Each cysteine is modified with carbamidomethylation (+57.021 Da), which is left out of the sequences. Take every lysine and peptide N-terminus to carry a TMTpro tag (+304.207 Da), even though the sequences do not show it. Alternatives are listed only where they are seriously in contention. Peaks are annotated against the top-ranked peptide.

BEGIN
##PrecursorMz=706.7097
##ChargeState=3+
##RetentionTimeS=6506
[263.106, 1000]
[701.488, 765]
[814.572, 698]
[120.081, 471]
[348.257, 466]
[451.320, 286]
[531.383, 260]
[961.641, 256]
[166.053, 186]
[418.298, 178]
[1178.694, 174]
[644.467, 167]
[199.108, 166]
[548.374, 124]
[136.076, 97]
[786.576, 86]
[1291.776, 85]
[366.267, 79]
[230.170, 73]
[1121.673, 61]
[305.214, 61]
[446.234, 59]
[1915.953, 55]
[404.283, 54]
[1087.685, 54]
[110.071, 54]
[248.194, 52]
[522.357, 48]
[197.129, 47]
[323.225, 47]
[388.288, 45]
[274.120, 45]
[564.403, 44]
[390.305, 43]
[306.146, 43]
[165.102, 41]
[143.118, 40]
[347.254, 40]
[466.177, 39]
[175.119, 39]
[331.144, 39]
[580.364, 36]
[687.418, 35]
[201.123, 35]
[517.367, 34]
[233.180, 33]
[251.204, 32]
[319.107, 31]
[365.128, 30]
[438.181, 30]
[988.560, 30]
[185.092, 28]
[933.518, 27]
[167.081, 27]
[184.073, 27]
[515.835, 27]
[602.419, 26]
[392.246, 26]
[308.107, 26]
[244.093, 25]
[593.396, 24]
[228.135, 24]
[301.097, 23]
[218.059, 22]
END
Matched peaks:
mz,ion
166.053,y1
263.106,y2
418.298,b1
531.383,b2
644.467,b3
701.488,b4
814.572,b5
961.641,b6
1121.673,b7
1178.694,b8
1291.776,b9
199.108,y2-CH4SO
390.305,a1
786.576,a5
197.129,int(VP)
218.059,int(CG)
274.120,int(LC)
301.097,int(CTG-H2O)
306.146,int(TGF)
308.107,int(FC)
319.107,int(CTG)
331.144,int(CGL)
365.128,int(FCG)
466.177,int(CTGF)
120.081,F immonium
305.214,cleaved tag
Putative peptide: LIIGIFCGLCTGFVPM[Oxidation]
Probability correct: 98%
Mods: oxidation on M16
Chemical formula: C91[13C]7H157N19[15N]2O24S3
Calculated monoisotopic mass: 2117.1048 Da
Error: +1.2 ppm
Intensity explained: 68%
Bond coverage: 11 of 15
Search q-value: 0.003
Source protein: Solute carrier family 2, facilitated glucose transporter member 3 (Slc2a3, Q07647)
Location: 125-140
Organism: Rattus norvegicus
Cleavage: one end was not made by the enzyme
Order taken from the database: C10-V14

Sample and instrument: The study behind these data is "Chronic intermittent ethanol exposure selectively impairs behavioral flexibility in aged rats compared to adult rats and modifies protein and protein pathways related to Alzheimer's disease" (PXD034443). Organism(s): Rattus norvegicus. Sample conditions: material: hippocampus; time: young adult (8 weeks old at start); tmt mix: ethanol gavage and water gavage rats; fraction: 12. Enzyme used for proteolysis: trypsin. Spectrometer: Q Exactive HF.